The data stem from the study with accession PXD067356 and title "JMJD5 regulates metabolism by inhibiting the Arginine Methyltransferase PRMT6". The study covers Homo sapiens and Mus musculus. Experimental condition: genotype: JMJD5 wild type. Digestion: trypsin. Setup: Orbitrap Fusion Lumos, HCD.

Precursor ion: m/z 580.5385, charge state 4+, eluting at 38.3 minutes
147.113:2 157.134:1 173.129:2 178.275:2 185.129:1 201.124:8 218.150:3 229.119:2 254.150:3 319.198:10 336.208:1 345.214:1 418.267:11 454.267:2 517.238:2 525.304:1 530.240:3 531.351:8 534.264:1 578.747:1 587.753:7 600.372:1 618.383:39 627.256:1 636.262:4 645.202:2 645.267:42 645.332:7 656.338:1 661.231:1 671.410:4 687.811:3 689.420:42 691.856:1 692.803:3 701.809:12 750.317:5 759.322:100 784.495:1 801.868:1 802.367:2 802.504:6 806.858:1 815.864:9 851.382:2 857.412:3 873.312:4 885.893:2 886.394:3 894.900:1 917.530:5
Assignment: SSGREKPDSDDDLDIASLVTAK (confidence 0.99)
Chemical formula: C95H159N27O40 | Calculated monoisotopic mass: 2318.1238 Da | Mass error: +0.5 ppm | Bonds covered: 15 of 21 | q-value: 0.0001 | Protein match: Leucine zipper protein 1 (LUZP1, Q86V48) | Position in protein: 651-672 | Organism: Homo sapiens | Neutral mass: 2318.125 Da
Ions assigned:
147.113 2 y1
157.134 1 internal IA-CO
173.129 2 ?
178.275 2 ?
185.129 1 internal IA
201.124 8 y2-NH3
218.150 3 y2
229.119 2 internal DL
254.150 3 ?
319.198 10 y3
336.208 1 y7-H2O^2+
345.214 1 y7^2+
418.267 11 y4
454.267 2 ?
517.238 2 b5
525.304 1 ?
530.240 3 b10^2+
531.351 8 y5
534.264 1 ?
578.747 1 b11-H2O^2+
587.753 7 b11^2+
600.372 1 y6-H2O
618.383 39 y6
627.256 1 ?
636.262 4 b12-H2O^2+
645.202 2 internal PDSDDD
645.267 42 b12^2+
645.332 7 b6
656.338 1 ?
661.231 1 ?
671.410 4 y7-H2O
687.811 3 ?
689.420 42 y7
691.856 1 ?
692.803 3 b13-H2O^2+
701.809 12 b13^2+
750.317 5 b14-H2O^2+
759.322 100 b14^2+
784.495 1 y8-H2O
801.868 1 ?
802.367 2 ?
802.504 6 y8
806.858 1 b15-H2O^2+
815.864 9 b15^2+
851.382 2 b16^2+
857.412 3 b8
873.312 4 ?
885.893 2 b17-H2O^2+
886.394 3 b17-NH3^2+
894.900 1 b17^2+
917.530 5 y9